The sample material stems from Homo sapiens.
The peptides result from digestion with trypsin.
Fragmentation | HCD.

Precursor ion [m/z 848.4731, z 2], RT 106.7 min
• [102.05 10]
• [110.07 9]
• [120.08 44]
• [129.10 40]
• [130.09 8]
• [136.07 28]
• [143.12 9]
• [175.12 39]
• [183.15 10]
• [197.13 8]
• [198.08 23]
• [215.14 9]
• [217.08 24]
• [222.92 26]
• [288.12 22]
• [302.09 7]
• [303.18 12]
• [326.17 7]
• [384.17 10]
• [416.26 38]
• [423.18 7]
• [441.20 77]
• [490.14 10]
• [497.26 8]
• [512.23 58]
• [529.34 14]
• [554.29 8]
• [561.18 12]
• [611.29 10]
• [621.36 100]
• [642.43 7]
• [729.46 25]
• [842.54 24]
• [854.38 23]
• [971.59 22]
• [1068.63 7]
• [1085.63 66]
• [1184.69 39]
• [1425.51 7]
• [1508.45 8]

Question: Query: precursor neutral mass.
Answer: The value is 1694.932 Da, the product of (m/z − 1.00728) and 2.

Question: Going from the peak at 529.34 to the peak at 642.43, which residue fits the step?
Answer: The gap equals 113.09 and corresponds to leucine or isoleucine (L/I), which has a residue mass of 113.08.

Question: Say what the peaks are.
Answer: {"y1 +R": 175.12, "y2 +Q": 303.18, "y3 +L": 416.26, "y4 +I": 529.34, "y5 +L": 642.43, "y6 +S": 729.46, "y7 +L": 842.54, "y8 +E": 971.59, "y9 +N": 1085.63, "y10 +V": 1184.69, "b3 +[-17.0265]-QIT": 326.17, "b4 +D": 441.20, "b5 +A": 512.23, "b6 +V": 611.29, "b8 +NE": 854.38, "b4-H2O": 423.18, "a2": 197.13, "internal-IT": 215.14, "internal-TD": 217.08, "internal-TDA": 288.12, "E immonium": 102.05}

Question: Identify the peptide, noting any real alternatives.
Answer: [-17.0265]-QITDAVNELSLILQR
Match confidence: 90%
Next best: none